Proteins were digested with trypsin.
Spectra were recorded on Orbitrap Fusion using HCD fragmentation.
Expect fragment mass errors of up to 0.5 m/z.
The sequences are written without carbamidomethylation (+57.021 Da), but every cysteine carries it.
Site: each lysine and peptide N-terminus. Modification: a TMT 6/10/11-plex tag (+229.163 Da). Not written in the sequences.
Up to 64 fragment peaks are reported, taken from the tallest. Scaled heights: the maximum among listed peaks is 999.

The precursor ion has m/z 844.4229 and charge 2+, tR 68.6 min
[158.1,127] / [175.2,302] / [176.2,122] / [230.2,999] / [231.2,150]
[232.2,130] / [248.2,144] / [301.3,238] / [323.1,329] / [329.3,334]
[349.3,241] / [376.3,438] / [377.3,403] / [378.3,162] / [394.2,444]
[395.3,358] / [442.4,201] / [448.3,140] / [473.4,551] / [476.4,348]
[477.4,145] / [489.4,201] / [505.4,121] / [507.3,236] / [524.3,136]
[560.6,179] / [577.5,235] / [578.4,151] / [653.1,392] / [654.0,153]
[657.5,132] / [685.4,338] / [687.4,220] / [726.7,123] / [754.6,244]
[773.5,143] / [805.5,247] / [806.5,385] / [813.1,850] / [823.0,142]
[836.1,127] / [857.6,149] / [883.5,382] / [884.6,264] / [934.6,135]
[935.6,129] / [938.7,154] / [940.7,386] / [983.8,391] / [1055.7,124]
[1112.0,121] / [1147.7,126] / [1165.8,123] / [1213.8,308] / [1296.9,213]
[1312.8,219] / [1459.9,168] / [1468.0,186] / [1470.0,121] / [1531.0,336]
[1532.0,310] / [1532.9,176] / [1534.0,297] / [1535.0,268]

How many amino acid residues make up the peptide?
12 residues.

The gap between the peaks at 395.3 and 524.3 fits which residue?
Gap of 129.0 observed, consistent with residue mass 129.0 for glutamate (E).

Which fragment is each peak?
158.1,y1-NH3
175.2,y1
349.3,a1
395.3,y3
442.4,y7 2+
448.3,a2
476.4,b2
477.4,b2 iso1
507.3,y4-NH3
524.3,y4
577.5,b3
805.5,b5
883.5,y7
884.6,y7 iso1
934.6,b6

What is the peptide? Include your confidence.
FVTLDETEEGYR 0.99

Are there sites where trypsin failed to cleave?
No.

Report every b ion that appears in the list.
b2, b3, b5 and b6.

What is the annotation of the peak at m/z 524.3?
Peak at m/z 524.3, assigned y4: the last 4 residues (EGYR), charge 1+.